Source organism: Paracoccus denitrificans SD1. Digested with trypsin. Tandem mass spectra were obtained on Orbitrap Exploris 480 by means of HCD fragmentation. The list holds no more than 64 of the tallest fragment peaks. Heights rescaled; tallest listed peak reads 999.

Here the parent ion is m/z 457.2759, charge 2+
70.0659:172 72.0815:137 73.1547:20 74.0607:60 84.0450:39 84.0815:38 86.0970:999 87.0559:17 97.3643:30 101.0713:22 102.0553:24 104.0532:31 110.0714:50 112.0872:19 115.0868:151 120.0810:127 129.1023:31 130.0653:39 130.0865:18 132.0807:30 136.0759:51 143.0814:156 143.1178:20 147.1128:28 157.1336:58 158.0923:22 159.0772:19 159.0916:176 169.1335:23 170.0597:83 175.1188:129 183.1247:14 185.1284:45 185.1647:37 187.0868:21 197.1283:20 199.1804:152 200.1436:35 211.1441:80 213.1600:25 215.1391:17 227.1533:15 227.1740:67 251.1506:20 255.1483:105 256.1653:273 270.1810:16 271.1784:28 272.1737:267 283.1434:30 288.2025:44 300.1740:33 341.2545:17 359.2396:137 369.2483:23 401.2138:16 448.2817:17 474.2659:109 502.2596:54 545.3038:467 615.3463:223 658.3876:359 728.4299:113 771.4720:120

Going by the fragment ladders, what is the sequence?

The neutral mass is 912.537 Da for the 2+ precursor at m/z 457.2759.

With water plus a proton (19.018) as the starting point, the y ladder from the C-terminus reads:
y1 175.1188: +156.1010 = R
y2 288.2025: +113.0837 = L/I
y3 359.2396: +71.0371 = A
y4 474.2659: +115.0263 = D
y5 545.3038: +71.0379 = A
y6 658.3876: +113.0838 = L/I
y7 771.4720: +113.0844 = L/I
End of the y ladder to MH+: 142.07 = a gap consistent with A + A

The b series is read from the N-terminus and starts from a proton (1.007):
b2 143.0814: +142.0741 = a gap consistent with A + A
b3 256.1653: +113.0839 = L/I
b4 369.2483: +113.0830 = L/I

Combined: [gap 142.0741]LLADALR. These steps give only the mass of each gap. L stands for leucine or isoleucine, which have the same mass.

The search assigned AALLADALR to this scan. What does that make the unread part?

The gap of 142.0741 is AA, calculated 142.074.
Its calculated mass is 912.539 Da, and the precursor gives 912.537.

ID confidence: 99%
Explained peaks:
175.1188: y1
288.2025: y2
359.2396: y3
474.2659: y4
545.3038: y5
658.3876: y6
771.4720: y7
143.0814: b2
256.1653: b3
369.2483: b4
158.0923: y1-17
271.1784: y2-17
115.0868: a2
341.2545: a4
157.1336: internal AL-28
185.1284: internal AL
199.1804: internal LL-28
227.1740: internal LL
86.0970: immonium L/I
112.0872: immonium R-17
Probable co-eluting peptide: WLLTEPR, charge 2, m/z 457.76; its peaks: y2 272.1737, y3 401.2138, y4 502.2596, y5 615.3463, y6 728.4299